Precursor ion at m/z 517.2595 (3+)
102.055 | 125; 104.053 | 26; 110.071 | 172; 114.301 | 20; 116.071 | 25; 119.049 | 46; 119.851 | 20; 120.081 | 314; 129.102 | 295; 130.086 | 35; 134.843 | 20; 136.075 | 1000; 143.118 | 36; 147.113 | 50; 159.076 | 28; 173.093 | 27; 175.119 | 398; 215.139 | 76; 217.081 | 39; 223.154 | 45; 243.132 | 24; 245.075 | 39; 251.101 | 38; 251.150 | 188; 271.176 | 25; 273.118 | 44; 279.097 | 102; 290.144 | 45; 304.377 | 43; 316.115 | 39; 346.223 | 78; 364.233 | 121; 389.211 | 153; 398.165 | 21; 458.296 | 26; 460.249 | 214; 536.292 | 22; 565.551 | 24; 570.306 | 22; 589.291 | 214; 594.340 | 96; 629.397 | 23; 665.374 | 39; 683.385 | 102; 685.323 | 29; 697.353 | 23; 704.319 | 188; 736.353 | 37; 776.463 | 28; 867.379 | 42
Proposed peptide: HLLFTAYDEAVDR
Confidence: 0.99
Formula: C70H104N18O22
Calculated monoisotopic mass: 1548.7573 Da
Precursor error: -0.4 ppm
Explained intensity: 79%
Backbone bonds with an ion: 9 of 12
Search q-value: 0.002
Measured neutral mass: 1548.757 Da
Residues the ladder does not order: H1-L2, F4-A6
Fragment matches:
102.055 | 125 = immonium E; 104.053 | 26 = none; 110.071 | 172 = immonium H; 114.301 | 20 = none; 116.071 | 25 = none; 119.049 | 46 = none; 119.851 | 20 = none; 120.081 | 314 = immonium F; 129.102 | 295 = none; 130.086 | 35 = none; 134.843 | 20 = none; 136.075 | 1000 = immonium Y; 143.118 | 36 = none; 147.113 | 50 = none; 159.076 | 28 = none; 173.093 | 27 = int TA; 175.119 | 398 = y1; 215.139 | 76 = none; 217.081 | 39 = int DE-CO; 223.154 | 45 = a2; 243.132 | 24 = none; 245.075 | 39 = int DE; 251.101 | 38 = int YD-CO; 251.150 | 188 = b2; 271.176 | 25 = none; 273.118 | 44 = y2-NH3; 279.097 | 102 = int YD; 290.144 | 45 = y2; 304.377 | 43 = none; 316.115 | 39 = int DEA; 346.223 | 78 = b3-H2O; 364.233 | 121 = b3; 389.211 | 153 = y3; 398.165 | 21 = none; 458.296 | 26 = none; 460.249 | 214 = y4; 536.292 | 22 = none; 565.551 | 24 = none; 570.306 | 22 = none; 589.291 | 214 = y5; 594.340 | 96 = b5-H2O; 629.397 | 23 = none; 665.374 | 39 = b6-H2O; 683.385 | 102 = b6; 685.323 | 29 = none; 697.353 | 23 = none; 704.319 | 188 = y6; 736.353 | 37 = none; 776.463 | 28 = none; 867.379 | 42 = y7

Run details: organism=Prorocentrum donghaiense. Experimental condition: material: cells (field phytoplankton); setting: coastal sea, dinoflagellate bloom area; extract: tryptic peptides, high-pH reversed-phase fraction. Proteolysis: trypsin. Mass spectrometer Q Exactive HF, fragmentation HCD.